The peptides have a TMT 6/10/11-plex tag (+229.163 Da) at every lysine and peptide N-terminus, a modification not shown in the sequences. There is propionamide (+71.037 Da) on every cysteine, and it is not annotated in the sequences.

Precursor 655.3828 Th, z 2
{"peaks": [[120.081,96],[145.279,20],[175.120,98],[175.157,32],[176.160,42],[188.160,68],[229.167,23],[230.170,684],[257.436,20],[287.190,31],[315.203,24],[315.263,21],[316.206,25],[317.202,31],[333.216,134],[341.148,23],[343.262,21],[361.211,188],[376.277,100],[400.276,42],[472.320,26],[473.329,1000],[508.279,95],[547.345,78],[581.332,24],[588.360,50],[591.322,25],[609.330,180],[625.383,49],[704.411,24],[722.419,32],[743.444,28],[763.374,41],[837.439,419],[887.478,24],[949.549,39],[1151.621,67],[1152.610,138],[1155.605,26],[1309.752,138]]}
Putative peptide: MFTIDPK
Estimated confidence: 99%
Molecular formula: C55[13C]8H102N10[15N]2O15S
Calculated mass: 1308.7517 Da
Precursor error: -0.5 ppm
Intensity explained: 76%
Backbone bonds with an ion: 6 of 6
Protein: Microtubule-associated protein 2 (Map2, P20357)
Location: 660-666
Organism: Mus musculus
Observed mass: 1308.751 Da
Matched peaks:
473.329  y2
230.170  whole tag
837.439  b5
361.211  b1
609.330  b3
1309.752  precursor
333.216  a1
376.277  y1
120.081  immonium F
508.279  b2
588.360  y3
949.549  y6
722.419  b4
591.322  b3-H2O
581.332  a3
704.411  b4-H2O

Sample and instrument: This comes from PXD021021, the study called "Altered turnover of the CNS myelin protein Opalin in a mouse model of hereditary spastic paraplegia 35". Organism: Mus musculus. Myelin purified from brain by sucrose gradient; acetone precipitation, DTT reduction, acrylamide alkylation, trypsin digestion, TMTsixplex labelling, OFFGEL fractionation (12 fractions), StageTip desalting; Easy-nLC C18 60 min gradient, Orbitrap Velos HCD top10. The sample: material: brain myelin; mixed conditions: wild type and FA2H knockout at 6, 13 and 17 months. enzyme=trypsin. The experiment used LTQ Orbitrap Velos as its mass spectrometer. These are deconvoluted peaks, so an ion of higher charge, the precursor included, can appear at its 1+ m/z.